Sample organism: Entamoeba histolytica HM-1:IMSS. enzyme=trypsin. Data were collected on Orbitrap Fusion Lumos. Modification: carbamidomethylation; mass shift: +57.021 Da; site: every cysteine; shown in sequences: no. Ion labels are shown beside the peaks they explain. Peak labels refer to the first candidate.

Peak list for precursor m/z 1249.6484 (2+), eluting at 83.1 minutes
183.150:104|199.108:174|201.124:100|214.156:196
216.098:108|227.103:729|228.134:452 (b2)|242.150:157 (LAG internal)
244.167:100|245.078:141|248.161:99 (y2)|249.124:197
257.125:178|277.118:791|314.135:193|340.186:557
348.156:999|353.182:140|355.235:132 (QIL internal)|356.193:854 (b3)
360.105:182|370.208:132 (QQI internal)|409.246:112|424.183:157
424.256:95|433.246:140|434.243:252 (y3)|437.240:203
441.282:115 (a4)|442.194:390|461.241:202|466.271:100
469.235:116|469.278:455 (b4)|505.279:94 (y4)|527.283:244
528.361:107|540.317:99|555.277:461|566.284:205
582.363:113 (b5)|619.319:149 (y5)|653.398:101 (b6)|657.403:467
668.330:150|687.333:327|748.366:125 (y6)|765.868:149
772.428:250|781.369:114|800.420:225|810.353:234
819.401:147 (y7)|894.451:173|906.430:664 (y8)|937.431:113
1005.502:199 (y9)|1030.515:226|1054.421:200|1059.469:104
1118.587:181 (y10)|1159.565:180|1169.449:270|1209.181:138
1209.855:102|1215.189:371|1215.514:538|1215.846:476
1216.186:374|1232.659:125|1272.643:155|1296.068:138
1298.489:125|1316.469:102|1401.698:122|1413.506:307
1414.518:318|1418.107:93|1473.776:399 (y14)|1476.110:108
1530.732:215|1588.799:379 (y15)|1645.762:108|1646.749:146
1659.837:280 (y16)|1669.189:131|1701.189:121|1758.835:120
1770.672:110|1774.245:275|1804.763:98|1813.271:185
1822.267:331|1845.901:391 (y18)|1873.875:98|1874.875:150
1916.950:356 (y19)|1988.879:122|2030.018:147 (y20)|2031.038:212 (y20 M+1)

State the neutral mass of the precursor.
2497.282 Da, obtained as 2 × (m/z − 1.00728).

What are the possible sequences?
VQQILAGEAN[Deamidated]GANILVSAENAWTK - 98%

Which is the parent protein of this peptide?
Triosephosphate isomerase (TPI, O02611), residues 54 to 77.

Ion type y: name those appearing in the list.
y2, y3, y4, y5, y6, y7, y8, y9, y10, y14, y15, y16, y18, y19 and y20.

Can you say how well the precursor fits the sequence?
Error +0.4 ppm vs. calculated m/z 1249.6479.